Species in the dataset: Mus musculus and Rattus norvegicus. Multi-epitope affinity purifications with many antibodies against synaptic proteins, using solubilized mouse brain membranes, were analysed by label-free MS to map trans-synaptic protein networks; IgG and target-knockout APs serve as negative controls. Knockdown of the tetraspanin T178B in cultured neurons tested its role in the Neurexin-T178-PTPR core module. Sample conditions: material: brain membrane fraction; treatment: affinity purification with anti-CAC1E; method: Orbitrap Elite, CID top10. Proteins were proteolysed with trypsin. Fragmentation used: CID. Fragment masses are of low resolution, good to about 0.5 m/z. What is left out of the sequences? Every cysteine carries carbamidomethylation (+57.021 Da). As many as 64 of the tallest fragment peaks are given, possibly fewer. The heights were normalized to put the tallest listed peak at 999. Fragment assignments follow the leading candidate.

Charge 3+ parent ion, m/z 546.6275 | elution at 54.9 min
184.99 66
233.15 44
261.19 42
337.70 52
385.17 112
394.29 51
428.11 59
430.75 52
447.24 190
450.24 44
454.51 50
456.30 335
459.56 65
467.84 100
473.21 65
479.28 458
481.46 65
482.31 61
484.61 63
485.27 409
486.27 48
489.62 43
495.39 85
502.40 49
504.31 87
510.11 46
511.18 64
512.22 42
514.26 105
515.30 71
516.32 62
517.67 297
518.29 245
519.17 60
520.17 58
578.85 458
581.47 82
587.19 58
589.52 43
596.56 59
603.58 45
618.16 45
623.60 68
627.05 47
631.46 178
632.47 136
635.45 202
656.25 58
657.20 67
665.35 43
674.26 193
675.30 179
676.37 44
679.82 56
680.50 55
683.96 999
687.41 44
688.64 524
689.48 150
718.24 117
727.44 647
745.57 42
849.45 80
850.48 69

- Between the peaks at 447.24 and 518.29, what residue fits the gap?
  The gap is 71.05, which matches alanine (A), residue mass 71.04.

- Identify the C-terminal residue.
  Arginine, written R.

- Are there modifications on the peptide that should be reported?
  None.

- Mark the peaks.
  447.24 (y5); 518.29 (y6 +A); 631.46 (y7 +L); 385.17 (y8²⁺ +H); 578.85 (y12²⁺); 635.45 (y13²⁺ +I); 683.96 (y14²⁺ +P); 456.30 (y14³⁺); 727.44 (y15²⁺ +S); 517.67 (y16³⁺ +P); 504.31 (b10²⁺); 495.39 (b10-H2O²⁺); 519.17 (y6 isotope)

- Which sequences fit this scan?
  SPSPISTLSHLAGSAGR (near certain)

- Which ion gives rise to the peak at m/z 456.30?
  The ion y14³⁺ accounts for m/z 456.30: the last 14 residues (PISTLSHLAGSAGR), charge 3+.

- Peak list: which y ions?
  y5, y6, y7, y8, y12, y13, y14, y15 and y16.